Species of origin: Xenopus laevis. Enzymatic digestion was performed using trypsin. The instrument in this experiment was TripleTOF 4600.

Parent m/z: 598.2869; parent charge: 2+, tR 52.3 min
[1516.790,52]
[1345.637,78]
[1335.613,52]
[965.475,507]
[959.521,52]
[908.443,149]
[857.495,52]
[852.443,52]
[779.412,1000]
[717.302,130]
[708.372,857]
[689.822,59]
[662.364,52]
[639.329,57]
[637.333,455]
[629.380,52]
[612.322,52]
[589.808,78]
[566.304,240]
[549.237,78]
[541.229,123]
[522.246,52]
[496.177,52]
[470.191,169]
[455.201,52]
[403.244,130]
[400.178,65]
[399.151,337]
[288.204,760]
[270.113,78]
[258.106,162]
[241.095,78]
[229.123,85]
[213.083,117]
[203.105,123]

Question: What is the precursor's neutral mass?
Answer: In daltons, 1194.559, from (m/z − 1.00728) × 2.

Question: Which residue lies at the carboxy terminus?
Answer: Arginine [R].

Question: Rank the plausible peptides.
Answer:
  ETGEAAAYDIR (very strong, 99%)

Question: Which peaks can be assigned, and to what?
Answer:
m/z 779.412: y7
m/z 708.372: y6
m/z 288.204: y2
m/z 965.475: y9
m/z 637.333: y5
m/z 399.151: b4-H2O
m/z 566.304: y4
m/z 470.191: b5-H2O
m/z 908.443: y8
m/z 203.105: a2
m/z 541.229: b6-H2O
m/z 213.083: b2-H2O
m/z 270.113: b3-H2O

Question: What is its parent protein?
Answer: Dehydrogenase/reductase (SDR family) member 13 L homeolog (dhrs13.L, Q640J1), residues 71 to 81.

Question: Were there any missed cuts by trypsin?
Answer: None were missed.

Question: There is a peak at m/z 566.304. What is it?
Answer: You are looking at y4 at m/z 566.304, which corresponds to the last 4 residues (YDIR), charge 1+.